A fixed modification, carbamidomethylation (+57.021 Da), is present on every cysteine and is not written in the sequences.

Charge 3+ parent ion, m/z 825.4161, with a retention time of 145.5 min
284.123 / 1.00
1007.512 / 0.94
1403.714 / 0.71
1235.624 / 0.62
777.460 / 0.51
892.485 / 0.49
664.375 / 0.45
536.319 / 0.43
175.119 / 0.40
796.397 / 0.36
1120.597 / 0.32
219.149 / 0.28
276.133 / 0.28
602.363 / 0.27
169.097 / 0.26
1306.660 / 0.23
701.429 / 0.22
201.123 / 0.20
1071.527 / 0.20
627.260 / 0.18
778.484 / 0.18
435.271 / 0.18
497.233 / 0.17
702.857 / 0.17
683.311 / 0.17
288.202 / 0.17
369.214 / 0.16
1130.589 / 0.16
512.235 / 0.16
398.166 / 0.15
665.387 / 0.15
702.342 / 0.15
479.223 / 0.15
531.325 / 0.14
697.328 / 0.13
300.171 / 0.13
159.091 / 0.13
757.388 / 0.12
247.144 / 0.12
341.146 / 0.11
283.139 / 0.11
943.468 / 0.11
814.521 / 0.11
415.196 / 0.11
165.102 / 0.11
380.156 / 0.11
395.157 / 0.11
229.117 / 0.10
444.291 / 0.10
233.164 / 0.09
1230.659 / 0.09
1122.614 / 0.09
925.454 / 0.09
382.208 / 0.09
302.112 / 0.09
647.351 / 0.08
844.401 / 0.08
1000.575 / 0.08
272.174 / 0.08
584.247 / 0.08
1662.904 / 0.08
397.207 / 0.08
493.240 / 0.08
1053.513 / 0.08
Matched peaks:
- 175.119: y1
- 288.202: y2
- 435.271: y3
- 536.319: y4
- 664.375: y5
- 777.460: y6
- 892.485: y7
- 1007.512: y8
- 1120.597: y9
- 1235.624: y10
- 1306.660: y11
- 1403.714: y12
- 382.208: b5
- 497.233: b6
- 683.311: b7
- 796.397: b8
- 943.468: b9
- 1071.527: b10
- 647.351: y5-NH3
- 757.388: y13-H2O++
- 479.223: b6-H2O
- 925.454: b9-H2O
- 1053.513: b10-H2O
- 169.097: int PA
- 201.123: int DI-CO
- 229.117: int DI
- 272.174: int WL-CO
- 276.133: int FQ
- 283.139: int GGPA
- 284.123: int PAD
- 300.171: int WL
- 302.112: int DW
- 341.146: int GPAD
- 397.207: int PADI
- 415.196: int DWL
- 512.235: int PADID
- 627.260: int PADIDD
- 159.091: immonium W
Rank 1: VGGPADWLFQPADIDDLQTFLR
Assignment confidence: high
Elemental formula: C114H168N28O34; Neutral mass: 2473.226 Da

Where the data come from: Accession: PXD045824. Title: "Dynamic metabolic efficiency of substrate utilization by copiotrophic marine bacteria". Species listed for the study: Alteromonas macleodii and Ruegeria pomeroyi DSS-3. Conditions of this sample: strain: DSS-3; material: cells; medium: glucose + acetate. Cleavage enzyme: trypsin. The data come from Orbitrap Fusion.